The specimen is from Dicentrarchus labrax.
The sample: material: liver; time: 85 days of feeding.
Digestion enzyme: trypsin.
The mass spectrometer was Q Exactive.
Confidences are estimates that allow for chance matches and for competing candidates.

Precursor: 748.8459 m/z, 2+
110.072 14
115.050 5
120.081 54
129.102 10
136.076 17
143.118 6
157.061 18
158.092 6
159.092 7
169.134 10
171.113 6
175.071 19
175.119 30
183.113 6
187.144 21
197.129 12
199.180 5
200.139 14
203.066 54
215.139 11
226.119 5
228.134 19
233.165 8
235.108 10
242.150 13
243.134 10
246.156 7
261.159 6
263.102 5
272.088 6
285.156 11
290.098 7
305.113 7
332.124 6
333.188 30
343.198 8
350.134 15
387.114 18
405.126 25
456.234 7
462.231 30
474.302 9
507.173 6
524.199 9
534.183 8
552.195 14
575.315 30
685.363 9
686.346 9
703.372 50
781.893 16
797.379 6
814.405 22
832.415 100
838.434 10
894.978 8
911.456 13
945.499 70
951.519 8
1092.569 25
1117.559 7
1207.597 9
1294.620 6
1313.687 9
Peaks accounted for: y1 (175.119); y2 (246.156); y3 (333.188); y4 (462.231); y5 (575.315); y6 (703.372); y7 (832.415); y8 (945.499); y9 (1092.569); y10 (1207.597); y11 (1294.620); b2 (203.066); b3 (290.098); b4 (405.126); b5 (552.195); y1-NH3 (158.092); y6-H2O (685.363); y6-NH3 (686.346); y7-H2O (814.405); b3-H2O (272.088); b4-H2O (387.114); b5-H2O (534.183); a2 (175.071); a5 (524.199); internal LE-CO (215.139); internal FL-CO (233.165); internal DF-CO (235.108); internal QL (242.150); internal LE (243.134); internal FL (261.159); internal DF (263.102); internal SDF-H2O (332.124); internal SDF (350.134); immonium F (120.081)
Peptide: SDSDFLEQLESAR
Confidence: almost certain, 99%
Could also be: nothing close
Precursor error: -1.2 ppm; Organism: Dicentrarchus labrax; Order taken from the database: S1-D2